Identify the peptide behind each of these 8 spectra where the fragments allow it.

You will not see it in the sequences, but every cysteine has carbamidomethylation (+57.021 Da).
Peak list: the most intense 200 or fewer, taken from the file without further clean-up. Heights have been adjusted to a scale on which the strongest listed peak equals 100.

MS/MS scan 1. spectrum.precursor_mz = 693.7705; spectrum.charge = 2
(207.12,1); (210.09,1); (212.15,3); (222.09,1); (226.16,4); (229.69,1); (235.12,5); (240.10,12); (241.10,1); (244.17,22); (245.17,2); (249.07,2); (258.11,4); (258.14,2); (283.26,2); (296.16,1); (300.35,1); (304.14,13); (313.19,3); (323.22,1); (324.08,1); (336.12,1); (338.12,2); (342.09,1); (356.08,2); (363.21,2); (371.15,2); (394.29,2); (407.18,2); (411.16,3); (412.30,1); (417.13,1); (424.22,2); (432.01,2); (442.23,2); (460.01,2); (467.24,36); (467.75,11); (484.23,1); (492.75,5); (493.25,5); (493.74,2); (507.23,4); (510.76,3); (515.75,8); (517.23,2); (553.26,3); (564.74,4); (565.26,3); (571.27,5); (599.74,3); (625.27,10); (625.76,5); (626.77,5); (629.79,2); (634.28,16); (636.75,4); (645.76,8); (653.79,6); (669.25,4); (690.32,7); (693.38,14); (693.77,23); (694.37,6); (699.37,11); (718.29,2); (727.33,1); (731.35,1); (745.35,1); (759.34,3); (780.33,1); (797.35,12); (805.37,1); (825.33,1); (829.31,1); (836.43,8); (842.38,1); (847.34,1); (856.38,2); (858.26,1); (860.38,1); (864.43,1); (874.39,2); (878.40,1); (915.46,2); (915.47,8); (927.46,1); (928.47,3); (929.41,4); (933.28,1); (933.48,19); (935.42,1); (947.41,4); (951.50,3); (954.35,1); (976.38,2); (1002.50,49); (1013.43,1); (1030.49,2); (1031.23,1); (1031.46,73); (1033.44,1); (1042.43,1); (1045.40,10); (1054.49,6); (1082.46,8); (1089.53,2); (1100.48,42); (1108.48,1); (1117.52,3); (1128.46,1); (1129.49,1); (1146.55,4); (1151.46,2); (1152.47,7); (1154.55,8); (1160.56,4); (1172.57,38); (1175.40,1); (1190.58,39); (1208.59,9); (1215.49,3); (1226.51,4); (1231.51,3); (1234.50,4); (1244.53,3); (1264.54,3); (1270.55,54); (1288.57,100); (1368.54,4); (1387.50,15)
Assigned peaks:
| m/z | ion |
|---|---|
| 244.17 | y2 +PK |
| 411.16 | y3 +S[Phospho] |
| 669.25 | y5 +EE |
| 797.35 | y6 +K |
| 1031.46 | y8 +PH |
| 356.08 | b3 +TSS[Phospho] |
| 718.29 | b6 +PHK |
| 847.34 | b7 +E |
| 976.38 | b8 +E |
| 226.16 | y2-H2O |
| 313.19 | y3-H3PO4 |
| 442.23 | y4-H3PO4 |
| 571.27 | y5-H3PO4 |
| 699.37 | y6-H3PO4 |
| 836.43 | y7-H3PO4 |
| 933.48 | y8-H3PO4 |
| 1013.43 | y8-H2O |
| 467.24 | y8-H3PO4++ |
| 507.23 | y8-H2O++ |
| 1100.48 | y9-H3PO4 |
| 258.11 | b3-H3PO4 |
| 829.31 | b7-H2O |
| 878.40 | b8-H3PO4 |
| 1045.40 | b9-H3PO4 |
| 693.77 | precursor++ |
| 363.21 | internal PHK |
| 245.17 | y2 isotope |
Suggested sequence: TSS[Phospho]PHKEES[Phospho]PK, uncertain, 60%; alternatively T[Phospho]SSPHKEES[Phospho]PK, outside chance, 30%; alternatively TS[Phospho]SPHKEES[Phospho]PK, outside chance, 10%
From protein: Poly(A) polymerase alpha (PAPOLA, P51003)
Protein's organism: Homo sapiens
Observed mass: 1385.526 Da

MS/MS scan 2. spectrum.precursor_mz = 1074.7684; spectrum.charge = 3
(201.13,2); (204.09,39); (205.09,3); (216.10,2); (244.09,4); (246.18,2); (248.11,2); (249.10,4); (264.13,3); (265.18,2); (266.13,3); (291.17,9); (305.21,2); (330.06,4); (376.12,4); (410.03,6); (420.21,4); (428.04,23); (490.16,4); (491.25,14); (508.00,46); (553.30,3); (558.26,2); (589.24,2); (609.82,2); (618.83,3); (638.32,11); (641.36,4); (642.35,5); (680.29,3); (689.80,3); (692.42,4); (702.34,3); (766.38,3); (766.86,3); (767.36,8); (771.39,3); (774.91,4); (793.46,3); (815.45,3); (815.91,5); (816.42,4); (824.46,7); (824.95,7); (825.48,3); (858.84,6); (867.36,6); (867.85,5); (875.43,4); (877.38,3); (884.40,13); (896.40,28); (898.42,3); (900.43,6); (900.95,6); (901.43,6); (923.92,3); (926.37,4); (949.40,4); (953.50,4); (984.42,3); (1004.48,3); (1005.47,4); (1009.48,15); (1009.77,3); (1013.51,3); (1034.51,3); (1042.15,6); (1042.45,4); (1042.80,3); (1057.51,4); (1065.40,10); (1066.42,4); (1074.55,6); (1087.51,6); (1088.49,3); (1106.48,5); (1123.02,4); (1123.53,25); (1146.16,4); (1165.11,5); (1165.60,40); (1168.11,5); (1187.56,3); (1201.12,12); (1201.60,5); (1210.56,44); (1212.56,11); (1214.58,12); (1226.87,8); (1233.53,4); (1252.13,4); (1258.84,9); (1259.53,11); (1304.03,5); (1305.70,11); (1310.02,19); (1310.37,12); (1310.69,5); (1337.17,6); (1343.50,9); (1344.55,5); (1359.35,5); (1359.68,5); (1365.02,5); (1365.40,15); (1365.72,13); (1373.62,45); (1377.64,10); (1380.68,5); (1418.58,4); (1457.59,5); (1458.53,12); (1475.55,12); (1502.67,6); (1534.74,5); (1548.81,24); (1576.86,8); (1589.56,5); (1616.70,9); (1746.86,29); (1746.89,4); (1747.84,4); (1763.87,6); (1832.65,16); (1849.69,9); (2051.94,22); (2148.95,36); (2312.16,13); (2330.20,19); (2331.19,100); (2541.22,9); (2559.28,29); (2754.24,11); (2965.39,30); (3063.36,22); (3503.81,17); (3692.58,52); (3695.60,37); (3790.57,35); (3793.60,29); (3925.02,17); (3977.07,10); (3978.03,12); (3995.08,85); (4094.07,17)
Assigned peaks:
| m/z | ion |
|---|---|
| 291.17 | y3 +GSK |
| 420.21 | y4 +E |
| 491.25 | y5 +A |
| 638.32 | y6 +F |
| 767.36 | y7 +E |
| 896.40 | y8 +E |
| 1009.48 | y9 +I |
| 1123.53 | y10 +N |
| 1210.56 | y11 +S |
| 1373.62 | y12 +Y |
| 1502.67 | y13 +E |
| 1616.70 | y14 +N |
| 266.13 | b2 +QH |
| 1475.55 | b13 |
| 1849.69 | b16 +MNE |
| 1106.48 | y10-NH3 |
| 248.11 | b2-H2O |
| 249.10 | b2-NH3 |
| 901.43 | b9-H3PO4 |
| 1343.50 | b12-NH3 |
| 1458.53 | b13-NH3 |
| 1589.56 | b14-NH3 |
| 1832.65 | b16-NH3 |
| 1457.59 | b25-H2O++ |
| 376.12 | internal MED |
| 490.16 | internal EDMN |
Suggested sequence: QHPPADS[Phospho]SVTMEDMNEYSNIEEFAEGSK, uncertain, 50%; alternatively QHPPADSS[Phospho]VTMEDMNEYSNIEEFAEGSK, uncertain, 40%; alternatively QHPPADSSVT[Phospho]MEDMNEYSNIEEFAEGSK, outside chance, 10%
From protein: Heterogeneous nuclear ribonucleoprotein D-like (HNRNPDL, O14979)
Protein's organism: Homo sapiens
Observed mass: 3221.283 Da

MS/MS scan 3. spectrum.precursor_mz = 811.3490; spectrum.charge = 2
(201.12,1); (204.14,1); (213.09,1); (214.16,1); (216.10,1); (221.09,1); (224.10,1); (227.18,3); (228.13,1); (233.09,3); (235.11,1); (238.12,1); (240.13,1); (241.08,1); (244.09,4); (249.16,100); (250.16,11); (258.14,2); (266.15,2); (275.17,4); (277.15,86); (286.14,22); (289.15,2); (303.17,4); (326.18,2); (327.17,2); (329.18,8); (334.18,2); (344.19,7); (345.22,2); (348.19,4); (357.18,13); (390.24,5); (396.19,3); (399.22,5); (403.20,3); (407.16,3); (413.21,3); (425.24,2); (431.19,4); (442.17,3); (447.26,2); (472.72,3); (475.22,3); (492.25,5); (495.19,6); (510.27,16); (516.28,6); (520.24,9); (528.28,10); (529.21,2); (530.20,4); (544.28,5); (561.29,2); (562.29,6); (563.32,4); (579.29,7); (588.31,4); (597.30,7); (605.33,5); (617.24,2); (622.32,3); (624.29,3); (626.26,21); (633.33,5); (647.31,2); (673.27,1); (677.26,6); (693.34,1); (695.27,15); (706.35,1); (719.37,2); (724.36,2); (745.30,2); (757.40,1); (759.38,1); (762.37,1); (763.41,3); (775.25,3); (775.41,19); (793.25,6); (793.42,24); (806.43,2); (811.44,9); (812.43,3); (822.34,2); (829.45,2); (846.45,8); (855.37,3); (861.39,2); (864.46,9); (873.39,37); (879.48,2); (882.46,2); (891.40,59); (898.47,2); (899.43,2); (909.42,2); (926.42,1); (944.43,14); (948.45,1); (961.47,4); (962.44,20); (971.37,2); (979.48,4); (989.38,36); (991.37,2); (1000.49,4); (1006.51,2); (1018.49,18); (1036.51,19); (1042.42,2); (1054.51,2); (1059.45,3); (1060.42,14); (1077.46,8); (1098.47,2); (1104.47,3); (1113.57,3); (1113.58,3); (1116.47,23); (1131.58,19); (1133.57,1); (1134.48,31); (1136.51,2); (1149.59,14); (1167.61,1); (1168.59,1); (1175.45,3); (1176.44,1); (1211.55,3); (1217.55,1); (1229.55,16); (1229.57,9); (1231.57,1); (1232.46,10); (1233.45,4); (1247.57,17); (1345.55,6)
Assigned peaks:
| m/z | ion |
|---|---|
| 275.17 | y2 +QK |
| 442.17 | y3 +S[Phospho] |
| 529.21 | y4 +S |
| 626.26 | y5 +P |
| 793.25 | y6 +S[Phospho] |
| 989.38 | y8 +PV |
| 495.19 | y8++ |
| 1060.42 | y9 +A |
| 1175.45 | y10 +D |
| 1232.46 | y11 +G |
| 1345.55 | y12 +L |
| 673.27 | y12++ |
| 277.15 | b2 +YL |
| 390.24 | b3 +L |
| 447.26 | b4 +G |
| 562.29 | b5 +D |
| 633.33 | b6 +A |
| 829.45 | b8 +PV |
| 258.14 | y2-NH3 |
| 344.19 | y3-H3PO4 |
| 528.28 | y5-H3PO4 |
| 695.27 | y6-H3PO4 |
| 891.40 | y8-H3PO4 |
| 971.37 | y8-H2O |
| 962.44 | y9-H3PO4 |
| 1077.46 | y10-H3PO4 |
| 1134.48 | y11-H3PO4 |
| 1247.57 | y12-H3PO4 |
| 624.29 | y12-H3PO4++ |
| 544.28 | b5-H2O |
| 898.47 | b9-H3PO4 |
| 249.16 | a2 |
| 605.33 | a6 |
| 762.37 | precursor-H3PO4++ |
| 227.18 | internal LL |
| 244.09 | internal GDA |
| 286.14 | internal LGD |
| 357.18 | internal LGDA |
| 399.22 | internal LLGD |
| 250.16 | a2 isotope |
Suggested sequence: YLLGDAPVS[Phospho]PSS[Phospho]QK, probable, 95%
Precursor error: -0.2 ppm
From protein: Telomeric repeat-binding factor 2-interacting protein 1 (TERF2IP, Q9NYB0)
Protein's organism: Homo sapiens
Observed mass: 1620.683 Da

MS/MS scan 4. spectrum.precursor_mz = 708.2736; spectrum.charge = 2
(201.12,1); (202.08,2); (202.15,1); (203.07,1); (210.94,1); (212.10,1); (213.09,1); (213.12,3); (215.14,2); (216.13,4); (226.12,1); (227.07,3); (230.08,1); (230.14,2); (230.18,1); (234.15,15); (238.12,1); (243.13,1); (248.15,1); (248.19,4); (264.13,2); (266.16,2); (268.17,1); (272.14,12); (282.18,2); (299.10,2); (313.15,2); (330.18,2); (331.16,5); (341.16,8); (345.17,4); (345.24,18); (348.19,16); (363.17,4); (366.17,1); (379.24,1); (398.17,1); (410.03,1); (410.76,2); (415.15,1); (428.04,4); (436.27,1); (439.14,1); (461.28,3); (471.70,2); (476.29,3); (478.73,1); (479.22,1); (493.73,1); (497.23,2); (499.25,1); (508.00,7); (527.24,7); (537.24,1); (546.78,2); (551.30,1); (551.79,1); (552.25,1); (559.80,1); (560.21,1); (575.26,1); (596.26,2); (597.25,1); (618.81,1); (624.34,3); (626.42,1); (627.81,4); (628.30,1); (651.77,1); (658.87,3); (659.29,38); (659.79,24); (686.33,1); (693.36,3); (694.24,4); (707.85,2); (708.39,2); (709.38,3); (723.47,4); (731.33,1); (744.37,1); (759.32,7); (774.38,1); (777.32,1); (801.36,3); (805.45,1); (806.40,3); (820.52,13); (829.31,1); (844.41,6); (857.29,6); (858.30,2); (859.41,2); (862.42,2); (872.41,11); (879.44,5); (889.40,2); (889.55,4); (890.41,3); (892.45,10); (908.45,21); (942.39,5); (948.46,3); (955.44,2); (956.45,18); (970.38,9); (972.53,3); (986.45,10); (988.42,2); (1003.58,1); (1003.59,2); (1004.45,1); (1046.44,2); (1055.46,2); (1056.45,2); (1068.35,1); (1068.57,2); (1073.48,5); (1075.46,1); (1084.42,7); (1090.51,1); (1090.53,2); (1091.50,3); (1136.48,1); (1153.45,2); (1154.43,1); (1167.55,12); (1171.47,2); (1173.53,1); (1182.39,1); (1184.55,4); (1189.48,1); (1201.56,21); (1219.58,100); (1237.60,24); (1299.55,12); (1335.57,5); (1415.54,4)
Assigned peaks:
| m/z | ion |
|---|---|
| 234.15 | y2 +SK |
| 348.19 | y3 +N |
| 461.28 | y4 +I |
| 624.34 | y5 +Y |
| 272.14 | b2 +RD |
| 439.14 | b3 +S[Phospho] |
| 1182.39 | b8 |
| 216.13 | y2-H2O |
| 330.18 | y3-H2O |
| 331.16 | y3-NH3 |
| 693.36 | y6-H3PO4 |
| 879.44 | y7-H3PO4 |
| 1046.44 | y8-H3PO4 |
| 341.16 | b3-H3PO4 |
| 527.24 | b4-H3PO4 |
| 694.24 | b5-H3PO4 |
| 970.38 | b7-H3PO4 |
| 1084.42 | b8-H3PO4 |
| 1171.47 | b9-H3PO4 |
| 659.29 | precursor-H3PO4++ |
| 1415.54 | precursor |
| 659.79 | precursor-H3PO4++ isotope |
Suggested sequence: RDS[Phospho]WS[Phospho]YINSK, secure, 99%
Precursor error: +0.5 ppm
From protein: Integrin alpha-4 (ITGA4, P13612)
Protein's organism: Homo sapiens
Observed mass: 1414.533 Da

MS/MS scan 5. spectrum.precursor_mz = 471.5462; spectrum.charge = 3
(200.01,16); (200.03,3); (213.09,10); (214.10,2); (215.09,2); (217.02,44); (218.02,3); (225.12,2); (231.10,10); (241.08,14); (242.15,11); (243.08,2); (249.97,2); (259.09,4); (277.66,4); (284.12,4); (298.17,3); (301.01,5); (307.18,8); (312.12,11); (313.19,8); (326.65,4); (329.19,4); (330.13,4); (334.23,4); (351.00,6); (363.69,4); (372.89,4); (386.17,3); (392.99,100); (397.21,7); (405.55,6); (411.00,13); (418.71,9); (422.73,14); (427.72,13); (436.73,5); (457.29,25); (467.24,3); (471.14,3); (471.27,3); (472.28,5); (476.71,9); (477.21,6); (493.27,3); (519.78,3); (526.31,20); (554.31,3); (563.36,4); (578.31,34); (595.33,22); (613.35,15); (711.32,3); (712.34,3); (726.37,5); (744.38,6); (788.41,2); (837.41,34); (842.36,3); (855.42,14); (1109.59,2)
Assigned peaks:
| m/z | ion |
|---|---|
| 457.29 | y4 |
| 711.32 | y6 +SS[Phospho] |
| 842.36 | y7 +M |
| 259.09 | b2 +EE |
| 330.13 | b3 +A |
| 526.31 | y5-H3PO4 |
| 613.35 | y6-H3PO4 |
| 307.18 | y6-H3PO4++ |
| 744.38 | y7-H3PO4 |
| 436.73 | y8-H3PO4++ |
| 476.71 | y8-H2O++ |
| 493.27 | y9-H3PO4++ |
| 241.08 | b2-H2O |
| 312.12 | b3-H2O |
| 231.10 | a2 |
| 313.19 | internal ALQ |
| 477.21 | y8-H2O++ isotope |
Suggested sequence: EEALQMSS[Phospho]PGRK, probable, 95%
Precursor error: +0.1 ppm
From protein: Putative Polycomb group protein ASXL2 (ASXL2, Q76L83)
Protein's organism: Homo sapiens
Observed mass: 1411.617 Da

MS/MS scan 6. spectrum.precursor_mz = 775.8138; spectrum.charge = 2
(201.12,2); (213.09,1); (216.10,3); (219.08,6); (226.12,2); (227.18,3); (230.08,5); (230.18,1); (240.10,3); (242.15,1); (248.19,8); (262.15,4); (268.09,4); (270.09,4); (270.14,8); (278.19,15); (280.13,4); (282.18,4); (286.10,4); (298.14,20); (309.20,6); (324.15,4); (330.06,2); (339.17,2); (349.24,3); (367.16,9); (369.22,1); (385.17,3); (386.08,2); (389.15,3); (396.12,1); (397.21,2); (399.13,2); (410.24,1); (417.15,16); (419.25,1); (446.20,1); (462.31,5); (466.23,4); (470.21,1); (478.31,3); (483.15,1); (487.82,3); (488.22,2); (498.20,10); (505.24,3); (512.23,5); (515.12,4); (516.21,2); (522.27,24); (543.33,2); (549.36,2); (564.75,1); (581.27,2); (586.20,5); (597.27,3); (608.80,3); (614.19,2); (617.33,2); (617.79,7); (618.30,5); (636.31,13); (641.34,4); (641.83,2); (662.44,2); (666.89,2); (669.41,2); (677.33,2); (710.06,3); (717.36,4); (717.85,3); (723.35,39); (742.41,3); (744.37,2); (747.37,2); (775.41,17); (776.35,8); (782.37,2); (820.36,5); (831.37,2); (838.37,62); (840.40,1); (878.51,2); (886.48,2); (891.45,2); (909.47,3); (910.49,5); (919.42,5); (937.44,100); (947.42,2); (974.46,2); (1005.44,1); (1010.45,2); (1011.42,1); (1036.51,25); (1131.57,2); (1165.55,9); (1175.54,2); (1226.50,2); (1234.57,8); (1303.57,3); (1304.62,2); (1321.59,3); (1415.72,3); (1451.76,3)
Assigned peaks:
| m/z | ion |
|---|---|
| 262.15 | y2 +SR |
| 522.27 | y4 +PY |
| 636.31 | y5 +N |
| 723.35 | y6 +S |
| 838.37 | y7 +D |
| 937.44 | y8 +V |
| 1036.51 | y9 +V |
| 1165.55 | y10 +E |
| 219.08 | b2 +MS |
| 386.08 | b3 +S[Phospho] |
| 515.12 | b4 +E |
| 614.19 | b5 +V |
| 505.24 | y4-NH3 |
| 618.30 | y5-H2O |
| 820.36 | y7-H2O |
| 919.42 | y8-H2O |
| 1234.57 | y11-H3PO4 |
| 617.79 | y11-H3PO4++ |
| 1321.59 | y12-H3PO4 |
| 417.15 | b4-H3PO4 |
| 516.21 | b5-H3PO4 |
| 586.20 | a5 |
| 396.12 | internal S[Phospho]EV |
Suggested sequence: MSS[Phospho]EVVDSNPYSR, secure, 99%
Precursor error: +0.7 ppm
From protein: Ubiquitin-like modifier-activating enzyme 5 (UBA5, Q9GZZ9)
Protein's organism: Homo sapiens
Observed mass: 1549.613 Da

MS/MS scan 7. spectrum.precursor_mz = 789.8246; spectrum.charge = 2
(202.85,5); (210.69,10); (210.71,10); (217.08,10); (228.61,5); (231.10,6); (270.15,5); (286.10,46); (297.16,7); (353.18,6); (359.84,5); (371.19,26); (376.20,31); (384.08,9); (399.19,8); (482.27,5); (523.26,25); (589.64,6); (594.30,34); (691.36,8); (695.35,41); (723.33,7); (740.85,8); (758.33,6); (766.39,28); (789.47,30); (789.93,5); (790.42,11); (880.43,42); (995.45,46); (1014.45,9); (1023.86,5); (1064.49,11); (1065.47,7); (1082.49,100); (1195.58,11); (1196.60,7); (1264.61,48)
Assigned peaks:
| m/z | ion |
|---|---|
| 376.20 | y3 +SNR |
| 523.26 | y4 +F |
| 594.30 | y5 +A |
| 695.35 | y6 +T |
| 766.39 | y7 +A |
| 880.43 | y8 +N |
| 995.45 | y9 +D |
| 1082.49 | y10 +S |
| 1195.58 | y11 +L |
| 217.08 | b2 +SE |
| 384.08 | b3 +S[Phospho] |
| 1064.49 | y10-H2O |
| 1065.47 | y10-NH3 |
| 1264.61 | y12-H3PO4 |
| 286.10 | b3-H3PO4 |
| 399.19 | b4-H3PO4 |
| 740.85 | precursor-H3PO4++ |
Suggested sequence: SES[Phospho]LSDNATAFSNR, probable, 95%
Precursor error: -0.8 ppm
From protein: Vesicle-associated membrane protein 4 (VAMP4, O75379)
Protein's organism: Homo sapiens
Observed mass: 1577.635 Da

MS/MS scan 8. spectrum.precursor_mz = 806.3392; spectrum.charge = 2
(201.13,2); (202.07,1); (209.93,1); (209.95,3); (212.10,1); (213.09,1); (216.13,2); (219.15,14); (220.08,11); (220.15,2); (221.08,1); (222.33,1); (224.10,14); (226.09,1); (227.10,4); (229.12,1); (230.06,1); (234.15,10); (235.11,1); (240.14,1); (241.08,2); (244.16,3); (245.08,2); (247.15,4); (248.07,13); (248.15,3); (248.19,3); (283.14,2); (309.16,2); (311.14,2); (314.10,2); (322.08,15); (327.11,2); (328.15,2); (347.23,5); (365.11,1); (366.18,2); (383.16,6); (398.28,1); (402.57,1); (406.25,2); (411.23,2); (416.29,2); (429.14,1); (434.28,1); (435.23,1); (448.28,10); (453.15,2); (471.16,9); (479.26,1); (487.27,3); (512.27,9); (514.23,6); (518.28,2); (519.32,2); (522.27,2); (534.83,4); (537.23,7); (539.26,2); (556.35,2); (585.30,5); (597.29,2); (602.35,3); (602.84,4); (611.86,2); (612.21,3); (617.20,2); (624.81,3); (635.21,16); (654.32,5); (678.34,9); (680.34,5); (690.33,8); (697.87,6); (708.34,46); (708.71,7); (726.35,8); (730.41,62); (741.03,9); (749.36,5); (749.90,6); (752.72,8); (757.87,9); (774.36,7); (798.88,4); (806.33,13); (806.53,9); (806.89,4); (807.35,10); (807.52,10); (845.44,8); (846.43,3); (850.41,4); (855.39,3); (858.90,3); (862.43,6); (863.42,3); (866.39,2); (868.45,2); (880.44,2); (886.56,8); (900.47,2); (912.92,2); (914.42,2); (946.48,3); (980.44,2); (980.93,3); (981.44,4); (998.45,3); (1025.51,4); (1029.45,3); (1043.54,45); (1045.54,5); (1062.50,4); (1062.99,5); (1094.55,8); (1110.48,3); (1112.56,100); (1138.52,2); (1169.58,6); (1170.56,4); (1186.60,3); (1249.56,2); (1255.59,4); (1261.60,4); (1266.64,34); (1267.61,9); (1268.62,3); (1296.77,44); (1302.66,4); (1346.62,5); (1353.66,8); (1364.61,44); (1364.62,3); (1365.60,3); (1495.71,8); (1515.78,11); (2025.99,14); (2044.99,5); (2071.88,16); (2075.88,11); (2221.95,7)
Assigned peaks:
| m/z | ion |
|---|---|
| 234.15 | y2 +SK |
| 347.23 | y3 +L |
| 448.28 | y4 +T |
| 730.41 | y7 +PNA |
| 845.44 | y8 +D |
| 946.48 | y9 +T |
| 1043.54 | y10 +P |
| 522.27 | y10++ |
| 1364.61 | y13 +PGS[Phospho] |
| 248.07 | b2 +CS |
| 216.13 | y2-H2O |
| 1112.56 | y11-H3PO4 |
| 1169.58 | y12-H3PO4 |
| 1249.56 | y12-H2O |
| 585.30 | y12-H3PO4++ |
| 1266.64 | y13-H3PO4 |
| 1353.66 | y14-H3PO4 |
| 230.06 | b2-H2O |
| 327.11 | b3-H2O |
| 471.16 | b5-H3PO4 |
| 220.08 | a2 |
| 212.10 | internal PN |
| 213.09 | internal DP |
| 322.08 | internal PGS[Phospho] |
| 635.21 | internal PGS[Phospho]PTD |
| 221.08 | a2 isotope |
Suggested sequence: CSPGS[Phospho]PTDPNATLSK, secure, 99%
Precursor error: -0.6 ppm
From protein: Forkhead box protein J2 (FOXJ2, Q9P0K8)
Protein's organism: Homo sapiens
Observed mass: 1610.664 Da

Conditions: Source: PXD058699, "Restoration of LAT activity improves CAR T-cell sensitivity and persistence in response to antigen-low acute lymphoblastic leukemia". Species sampled: Homo sapiens. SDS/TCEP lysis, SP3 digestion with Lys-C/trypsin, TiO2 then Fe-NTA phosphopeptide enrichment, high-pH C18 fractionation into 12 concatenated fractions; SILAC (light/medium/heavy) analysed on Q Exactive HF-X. Protease: trypsin. The instrument was Q Exactive HF-X. Peaks come from MaxQuant's processed lists, in which most multiply charged fragments are given as 1+.